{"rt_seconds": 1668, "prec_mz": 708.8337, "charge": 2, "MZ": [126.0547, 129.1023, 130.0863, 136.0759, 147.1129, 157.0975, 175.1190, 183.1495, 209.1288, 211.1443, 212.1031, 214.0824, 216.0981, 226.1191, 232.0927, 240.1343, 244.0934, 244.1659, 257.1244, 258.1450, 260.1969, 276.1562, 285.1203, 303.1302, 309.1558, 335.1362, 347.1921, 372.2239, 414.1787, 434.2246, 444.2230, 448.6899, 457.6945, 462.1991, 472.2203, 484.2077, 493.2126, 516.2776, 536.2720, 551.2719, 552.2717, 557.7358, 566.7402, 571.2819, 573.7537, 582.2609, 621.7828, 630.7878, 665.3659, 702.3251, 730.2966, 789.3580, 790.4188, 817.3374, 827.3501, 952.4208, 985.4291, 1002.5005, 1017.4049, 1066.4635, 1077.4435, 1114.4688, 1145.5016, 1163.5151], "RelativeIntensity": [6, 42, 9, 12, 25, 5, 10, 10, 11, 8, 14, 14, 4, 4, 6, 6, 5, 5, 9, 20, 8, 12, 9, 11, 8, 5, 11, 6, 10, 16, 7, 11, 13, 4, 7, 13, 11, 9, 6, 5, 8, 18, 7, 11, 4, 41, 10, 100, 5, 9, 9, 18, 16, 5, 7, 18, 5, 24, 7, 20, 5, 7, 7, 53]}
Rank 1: [+43.0058]-LPPNYSMHSAEK
Assignment confidence: 99%
PTMs: carbamylation on the N-terminus
Chemical formula: C61H93N17O20S
Share of listed intensity explained: 59%
Bonds covered: 11 of 11
Order taken from the database: none
Annotation:
mz,ion
147.1129,y1
276.1562,y2
347.1921,y3
434.2246,y4
571.2819,y5
702.3251,y6
789.3580,y7
952.4208,y8
1066.4635,y9
1163.5151,y10
582.2609,y10++
630.7878,y11++
157.0975,b1
130.0863,y1-NH3
258.1450,y2-H2O
1145.5016,y10-H2O
573.7537,y10-NH3++
621.7828,y11-H2O++
129.1023,a1
212.1031,internal PN
309.1558,internal PPN
462.1991,internal PNYS
472.2203,internal PPNY
730.2966,internal PNYSMH
136.0759,imm Y

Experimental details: Material from Homo sapiens was analysed. Recorded for this sample: clinical group: histologically normal; time: adult; material: monocytes; extract: basic reversed-phase peptide fractionation; method: basic reversed-phase fractionation, LTQ Orbitrap Elite; fraction: 17. Protease: trypsin. Fragmentation mode: HCD.